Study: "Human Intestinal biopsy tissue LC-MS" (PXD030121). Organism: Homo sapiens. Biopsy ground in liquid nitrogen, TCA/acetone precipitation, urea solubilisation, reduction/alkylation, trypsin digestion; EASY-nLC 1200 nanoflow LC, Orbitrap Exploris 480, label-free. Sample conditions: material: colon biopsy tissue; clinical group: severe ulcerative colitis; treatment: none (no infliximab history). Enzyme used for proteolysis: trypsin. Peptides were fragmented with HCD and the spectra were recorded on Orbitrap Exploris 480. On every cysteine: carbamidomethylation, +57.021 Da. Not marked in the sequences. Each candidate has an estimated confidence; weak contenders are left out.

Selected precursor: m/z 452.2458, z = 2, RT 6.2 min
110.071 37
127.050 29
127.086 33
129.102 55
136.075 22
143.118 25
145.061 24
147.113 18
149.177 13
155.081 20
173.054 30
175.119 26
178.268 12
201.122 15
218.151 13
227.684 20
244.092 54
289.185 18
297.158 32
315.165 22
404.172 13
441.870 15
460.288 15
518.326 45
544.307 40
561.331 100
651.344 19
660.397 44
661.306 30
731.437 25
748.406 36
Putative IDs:
- GDAVTK[+43.0058]AAK 90%
PTMs: carbamylation on K6 | Formula: C37H66N12O14 | Bond coverage: 7 of 8 | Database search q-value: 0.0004 | Protein: Proteasome activator complex subunit 1 (PSME1, Q06323) | Position in protein: 182-190 | Species: Homo sapiens | Measured neutral mass: 902.477 Da | Order not shown by the fragments: G1-D2
Annotated peaks: {"147.113": "y1+", "218.151": "y2+", "289.185": "y3+", "460.288": "y4+", "561.331": "y5+", "660.397": "y6+", "731.437": "y7+", "173.054": "b2+", "244.092": "b3+", "129.102": "y1-H2O+", "201.122": "y2-NH3+", "544.307": "y5-NH3+", "145.061": "a2+"}